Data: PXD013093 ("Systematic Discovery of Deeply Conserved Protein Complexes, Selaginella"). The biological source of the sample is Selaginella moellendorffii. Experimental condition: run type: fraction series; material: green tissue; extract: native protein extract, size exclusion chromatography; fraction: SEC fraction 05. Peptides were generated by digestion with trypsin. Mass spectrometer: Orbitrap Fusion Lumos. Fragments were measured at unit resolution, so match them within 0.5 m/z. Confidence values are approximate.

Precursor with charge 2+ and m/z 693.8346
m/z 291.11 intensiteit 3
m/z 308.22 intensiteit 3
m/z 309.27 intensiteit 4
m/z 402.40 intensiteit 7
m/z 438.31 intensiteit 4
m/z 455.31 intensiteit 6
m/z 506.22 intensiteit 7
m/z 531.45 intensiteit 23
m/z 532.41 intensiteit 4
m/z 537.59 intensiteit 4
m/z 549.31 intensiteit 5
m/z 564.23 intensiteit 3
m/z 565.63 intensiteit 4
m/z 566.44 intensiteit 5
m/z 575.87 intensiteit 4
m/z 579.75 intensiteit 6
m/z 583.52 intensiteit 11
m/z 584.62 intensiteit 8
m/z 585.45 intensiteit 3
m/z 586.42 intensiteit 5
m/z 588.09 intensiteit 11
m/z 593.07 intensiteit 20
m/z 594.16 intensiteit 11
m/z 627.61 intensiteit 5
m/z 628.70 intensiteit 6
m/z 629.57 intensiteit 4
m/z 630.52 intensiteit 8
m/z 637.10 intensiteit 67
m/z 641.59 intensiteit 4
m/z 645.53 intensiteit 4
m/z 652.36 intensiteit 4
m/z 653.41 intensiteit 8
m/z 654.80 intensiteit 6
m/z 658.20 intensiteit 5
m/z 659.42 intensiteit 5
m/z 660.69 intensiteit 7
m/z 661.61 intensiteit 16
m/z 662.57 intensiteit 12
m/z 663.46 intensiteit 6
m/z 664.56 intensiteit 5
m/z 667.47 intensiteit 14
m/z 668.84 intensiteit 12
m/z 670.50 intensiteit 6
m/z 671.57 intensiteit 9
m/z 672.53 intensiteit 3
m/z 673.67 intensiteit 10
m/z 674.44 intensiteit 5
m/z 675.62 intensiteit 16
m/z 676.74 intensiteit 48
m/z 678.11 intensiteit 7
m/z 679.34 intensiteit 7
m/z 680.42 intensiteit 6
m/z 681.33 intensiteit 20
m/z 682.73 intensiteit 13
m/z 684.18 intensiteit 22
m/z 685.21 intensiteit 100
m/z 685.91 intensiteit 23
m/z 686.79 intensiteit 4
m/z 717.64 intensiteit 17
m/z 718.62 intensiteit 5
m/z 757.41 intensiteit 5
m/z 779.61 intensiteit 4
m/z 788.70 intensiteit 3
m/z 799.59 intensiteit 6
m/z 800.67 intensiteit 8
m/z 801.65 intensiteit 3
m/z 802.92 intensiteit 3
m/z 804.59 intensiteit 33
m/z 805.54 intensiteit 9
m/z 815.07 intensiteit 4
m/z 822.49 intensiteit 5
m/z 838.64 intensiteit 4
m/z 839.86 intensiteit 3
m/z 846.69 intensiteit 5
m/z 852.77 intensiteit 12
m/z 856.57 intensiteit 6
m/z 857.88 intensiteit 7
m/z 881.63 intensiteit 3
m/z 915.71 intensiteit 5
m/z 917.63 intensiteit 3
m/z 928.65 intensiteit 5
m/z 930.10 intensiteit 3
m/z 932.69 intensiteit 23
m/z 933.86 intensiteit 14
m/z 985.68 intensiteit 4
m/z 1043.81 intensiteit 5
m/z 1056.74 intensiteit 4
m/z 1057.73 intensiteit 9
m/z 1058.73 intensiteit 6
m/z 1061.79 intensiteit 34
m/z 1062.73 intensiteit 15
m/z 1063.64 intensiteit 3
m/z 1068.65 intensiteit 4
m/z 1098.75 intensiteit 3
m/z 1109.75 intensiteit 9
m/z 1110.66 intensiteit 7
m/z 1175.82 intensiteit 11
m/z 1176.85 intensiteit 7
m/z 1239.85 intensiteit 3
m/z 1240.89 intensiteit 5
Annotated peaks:
y3: 402.40
y5: 630.52
y6: 717.64
y7: 804.59
y8: 932.69
y9: 1061.79
y10: 1175.82
y11++: 637.10
b5: 583.52
b6: 670.50
b8: 856.57
b9: 985.68
b10: 1098.75
y8-NH3: 915.71
y9-H2O: 1043.81
b3-NH3: 309.27
b4-NH3: 438.31
b5-NH3: 566.44
b6-NH3: 653.41
b8-H2O: 838.64
y4 or y9++: 531.45
p-H2O++: 685.21
y6 M+1: 718.62
y7 M+1: 805.54
y8 M+1: 933.86
y9 M+1: 1062.73
y10 M+1: 1176.85
Candidate: NPNEQSSVELNR [firm]
Modified residues: none
Chemical formula: C55H91N19O23
Mass error: +0.8 ppm
Matched intensity: 45%
Cleavages seen: 10 of 11
Protein match: Photosystem II protein L (psbL, A0A482A386)
Protein positions: 5-16
Protein's organism: Selaginella moellendorffii
Observed mass: 1385.655 Da